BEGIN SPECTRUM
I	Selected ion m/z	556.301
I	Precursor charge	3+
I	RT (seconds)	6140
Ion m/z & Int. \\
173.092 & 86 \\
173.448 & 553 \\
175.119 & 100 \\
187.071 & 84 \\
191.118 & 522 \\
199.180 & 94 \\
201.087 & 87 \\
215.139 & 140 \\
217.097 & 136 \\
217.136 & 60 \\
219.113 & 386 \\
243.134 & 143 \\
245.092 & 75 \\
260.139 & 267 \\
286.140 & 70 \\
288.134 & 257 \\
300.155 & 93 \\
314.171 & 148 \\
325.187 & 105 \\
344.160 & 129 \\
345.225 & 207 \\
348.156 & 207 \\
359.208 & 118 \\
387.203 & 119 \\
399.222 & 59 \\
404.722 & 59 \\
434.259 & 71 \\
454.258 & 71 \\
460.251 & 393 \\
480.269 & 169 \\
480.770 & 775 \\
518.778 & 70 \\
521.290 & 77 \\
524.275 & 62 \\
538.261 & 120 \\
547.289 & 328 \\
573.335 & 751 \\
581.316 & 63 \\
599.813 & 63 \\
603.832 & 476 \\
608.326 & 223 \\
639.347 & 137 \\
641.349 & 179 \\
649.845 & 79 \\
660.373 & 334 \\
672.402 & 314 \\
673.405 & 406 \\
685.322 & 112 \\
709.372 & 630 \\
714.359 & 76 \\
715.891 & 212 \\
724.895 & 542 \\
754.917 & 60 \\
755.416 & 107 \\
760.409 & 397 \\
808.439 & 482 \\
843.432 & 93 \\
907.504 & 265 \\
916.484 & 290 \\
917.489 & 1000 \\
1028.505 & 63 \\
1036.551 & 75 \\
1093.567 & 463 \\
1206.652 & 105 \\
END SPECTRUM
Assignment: FAELLGEVVTSSTK(cm)K, probability 0.65; or FAELLGEVVTSSTKK(cm), probability 0.05
The site of the modification is ambiguous.
Interpreted peaks under the best match: 173.092 is int(AE-CO); 187.071 is int(GE); 191.118 is a_2; 201.087 is int(AE); 215.139 is int(EL-CO); 219.113 is b_2; 243.134 is int(EL); 286.140 is int(GEV); 300.155 is int(LGE); 314.171 is int(AEL); 348.156 is b_3; 399.222 is int(LGEV); 404.722 is y_7^2; 434.259 is y_3; 454.258 is y_8^2; 518.778 is y_9^2; 521.290 is y_4; 547.289 is y_10^2; 603.832 is y_11^2; 608.326 is y_5; 660.373 is y_12^2; 709.372 is y_6; 715.891 is y_13-H2O^2; 724.895 is y_13^2; 760.409 is y_14^2; 808.439 is y_7; 907.504 is y_8; 1036.551 is y_9; 1093.567 is y_10; 1206.652 is y_11

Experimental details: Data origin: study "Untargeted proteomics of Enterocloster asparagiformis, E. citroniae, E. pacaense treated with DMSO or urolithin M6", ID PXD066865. Cleaved with trypsin. The instrument in this experiment was Orbitrap Fusion.